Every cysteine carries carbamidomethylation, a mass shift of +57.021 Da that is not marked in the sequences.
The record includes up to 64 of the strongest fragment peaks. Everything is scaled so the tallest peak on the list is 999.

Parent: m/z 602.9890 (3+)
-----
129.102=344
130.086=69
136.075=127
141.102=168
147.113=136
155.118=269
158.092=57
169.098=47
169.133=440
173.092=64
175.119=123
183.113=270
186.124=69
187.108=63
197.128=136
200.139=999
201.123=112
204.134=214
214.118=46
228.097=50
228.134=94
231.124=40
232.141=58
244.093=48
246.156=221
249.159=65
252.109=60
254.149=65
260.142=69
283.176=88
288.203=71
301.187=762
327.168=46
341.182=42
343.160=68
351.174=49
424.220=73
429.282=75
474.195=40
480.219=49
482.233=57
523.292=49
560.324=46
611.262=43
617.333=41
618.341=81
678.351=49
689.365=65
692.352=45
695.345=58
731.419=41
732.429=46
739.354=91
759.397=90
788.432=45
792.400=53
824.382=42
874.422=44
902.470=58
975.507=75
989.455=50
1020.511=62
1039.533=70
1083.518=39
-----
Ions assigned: 147.11 -> y1+ | 204.13 -> y2+ | 301.19 -> y3+ | 429.28 -> y4+ | 560.32 -> y5+ | 689.37 -> y6+ | 788.43 -> y7+ | 902.47 -> y8+ | 1039.53 -> y9+ | 692.35 -> y13++ | 228.13 -> b2+ | 129.10 -> y1-H2O+ | 130.09 -> y1-NH3+ | 186.12 -> y2-H2O+ | 187.11 -> y2-NH3+ | 283.18 -> y3-H2O+ | 200.14 -> a2+ | 254.15 -> int PVG | 341.18 -> int PVGS | 343.16 -> int NVE | 351.17 -> int VHN | 480.22 -> int HNVE
Proposed peptide: NIPVGSTVHNVEMKPGK, probability 99%
Error: -0.3 ppm
Explained intensity: 49%
Cleavages seen: 11 of 16
Observed mass: 1805.945 Da

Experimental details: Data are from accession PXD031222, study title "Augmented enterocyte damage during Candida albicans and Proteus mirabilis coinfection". The study covers Candida albicans and Proteus mirabilis HI4320. Conditions of this sample: strain: HI4320; medium: KBM cell culture medium; treatment: none (unconditioned medium); time: 5 h. enzyme=trypsin. Analysis was carried out on Q Exactive HF.